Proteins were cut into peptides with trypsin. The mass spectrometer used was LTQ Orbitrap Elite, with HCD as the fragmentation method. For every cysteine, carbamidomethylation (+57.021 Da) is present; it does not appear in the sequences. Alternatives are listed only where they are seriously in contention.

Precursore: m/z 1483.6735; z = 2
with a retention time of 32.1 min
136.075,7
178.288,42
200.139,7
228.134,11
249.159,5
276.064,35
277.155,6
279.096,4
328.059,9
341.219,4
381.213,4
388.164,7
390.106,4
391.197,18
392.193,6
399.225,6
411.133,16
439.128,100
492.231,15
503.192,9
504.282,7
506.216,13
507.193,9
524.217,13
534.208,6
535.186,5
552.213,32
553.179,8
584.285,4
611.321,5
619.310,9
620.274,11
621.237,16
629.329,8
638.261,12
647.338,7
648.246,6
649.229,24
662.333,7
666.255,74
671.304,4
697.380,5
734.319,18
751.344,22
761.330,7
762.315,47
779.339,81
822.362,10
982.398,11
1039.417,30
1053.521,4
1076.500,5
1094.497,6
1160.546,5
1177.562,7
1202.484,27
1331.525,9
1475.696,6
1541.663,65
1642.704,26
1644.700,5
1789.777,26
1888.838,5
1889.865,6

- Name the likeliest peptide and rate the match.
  {"CDYINIPTTVFTPLEYGCCGLSEEK": "secure, 99%"}

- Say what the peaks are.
    492.231 y(4)
  662.333 y(6)
  822.362 y(7)
  982.398 y(8)
  1039.417 y(9)
  1202.484 y(10)
  1331.525 y(11)
  1541.663 y(13)
  1642.704 y(14)
  1789.777 y(15)
  1888.838 y(16)
  1094.497 y(19)(2+)
  276.064 b(2)
  439.128 b(3)
  552.213 b(4)
  666.255 b(5)
  779.339 b(6)
  1177.562 b(10)
  648.246 b(5)-H2O
  649.229 b(5)-NH3
  761.330 b(6)-H2O
  762.315 b(6)-NH3
  411.133 a(3)
  524.217 a(4)
  638.261 a(5)
  751.344 a(6)
  200.139 internal IN-CO
  228.134 internal IN
  249.159 internal YI-CO
  277.155 internal YI
  279.096 internal DY
  341.219 internal INI
  391.197 internal YIN
  399.225 internal PTTV
  504.282 internal YINI
  647.338 internal PTTVFT
  136.075 imm Y